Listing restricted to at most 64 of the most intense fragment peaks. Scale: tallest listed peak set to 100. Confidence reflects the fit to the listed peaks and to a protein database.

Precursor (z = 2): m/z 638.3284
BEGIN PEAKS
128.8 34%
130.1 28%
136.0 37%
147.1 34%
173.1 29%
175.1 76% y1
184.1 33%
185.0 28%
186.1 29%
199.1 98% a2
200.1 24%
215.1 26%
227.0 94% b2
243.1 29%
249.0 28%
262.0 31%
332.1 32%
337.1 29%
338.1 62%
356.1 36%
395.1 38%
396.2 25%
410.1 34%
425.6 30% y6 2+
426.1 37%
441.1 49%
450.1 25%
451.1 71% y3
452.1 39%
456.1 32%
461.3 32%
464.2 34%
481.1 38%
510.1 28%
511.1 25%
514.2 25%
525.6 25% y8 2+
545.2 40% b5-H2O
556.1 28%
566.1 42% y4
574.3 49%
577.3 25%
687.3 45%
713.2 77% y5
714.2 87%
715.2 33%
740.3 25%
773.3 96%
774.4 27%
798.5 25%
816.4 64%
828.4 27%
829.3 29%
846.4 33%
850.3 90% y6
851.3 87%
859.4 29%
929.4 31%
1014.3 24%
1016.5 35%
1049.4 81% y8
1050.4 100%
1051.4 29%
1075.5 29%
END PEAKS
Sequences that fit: {"LIAQHFDFER": "99%"}
Mods: none; Molecular formula: C59H86N16O16; Theoretical neutral mass: 1274.6408 Da; Share of listed intensity explained: 27%; Cleavages seen: 6 of 9; Species: Trichodesmium erythraeum; Order not fixed by the main ion series: A3-Q4, F8-E9

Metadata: Species: Trichodesmium erythraeum IMS101. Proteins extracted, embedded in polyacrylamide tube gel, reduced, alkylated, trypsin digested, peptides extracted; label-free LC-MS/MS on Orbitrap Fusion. Sample conditions: strain: IMS101. The proteins had been digested by trypsin. The peptides were measured on Orbitrap Fusion. MS2 resolution: low (0.5 m/z tolerance).